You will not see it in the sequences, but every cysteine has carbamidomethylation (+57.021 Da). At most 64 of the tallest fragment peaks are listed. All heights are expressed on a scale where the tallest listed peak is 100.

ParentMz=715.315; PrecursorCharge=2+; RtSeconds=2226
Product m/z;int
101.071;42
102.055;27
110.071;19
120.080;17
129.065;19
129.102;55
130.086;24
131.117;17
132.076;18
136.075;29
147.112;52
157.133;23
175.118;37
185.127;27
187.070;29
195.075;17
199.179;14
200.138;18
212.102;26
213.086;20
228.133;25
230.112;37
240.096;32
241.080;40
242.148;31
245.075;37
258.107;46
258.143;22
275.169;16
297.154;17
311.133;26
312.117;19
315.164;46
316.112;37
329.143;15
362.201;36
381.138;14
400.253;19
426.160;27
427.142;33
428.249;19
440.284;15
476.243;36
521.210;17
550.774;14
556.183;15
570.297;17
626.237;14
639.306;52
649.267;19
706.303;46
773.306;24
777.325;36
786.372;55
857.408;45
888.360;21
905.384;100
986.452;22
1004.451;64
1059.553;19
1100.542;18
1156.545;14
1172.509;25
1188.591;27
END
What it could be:
#1 QEADEAFYNSQK	99%
Mods: none; Molecular formula: C61H88N16O24; Theoretical neutral mass: 1428.6157 Da; Bonds covered: 10 of 11; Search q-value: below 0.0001; From protein: TBC1 domain family member 4 (TBC1D4, A0A671USU1); Protein positions: 157-168; Species: Sparus aurata; Measured neutral mass: 1428.615 Da
Fragment ions: 101.07 a1, 102.06 Imm-E, 120.08 Imm-F, 129.10 y1-H2O, 130.09 y1-NH3, 136.08 Imm-Y, 147.11 y1, 187.07 internal-AD, 230.11 a2, 240.10 b2-H2O, 241.08 b2-NH3, 245.08 internal-DE, 258.11 b2, 258.14 y2-NH3, 275.17 y2, 311.13 b3-H2O, 312.12 b3-NH3, 316.11 internal-EAD, 329.14 b3, 362.20 y3, 426.16 b4-H2O, 427.14 b4-NH3, 476.24 y4, 556.18 b5-NH3, 626.24 b6-H2O, 639.31 y5, 706.30 p-H2O^2, 773.31 b7-H2O, 786.37 y6, 857.41 y7, 986.45 y8, 1172.51 y10

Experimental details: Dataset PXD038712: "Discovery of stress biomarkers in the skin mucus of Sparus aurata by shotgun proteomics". The sample derives from Sparus aurata. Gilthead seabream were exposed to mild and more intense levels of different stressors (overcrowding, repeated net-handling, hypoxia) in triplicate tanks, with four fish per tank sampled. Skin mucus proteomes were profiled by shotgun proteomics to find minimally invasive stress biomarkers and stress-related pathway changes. Conditions of this sample: material: skin mucus; treatment: hypoxia. The protease here was trypsin. The spectra were recorded on Q Exactive.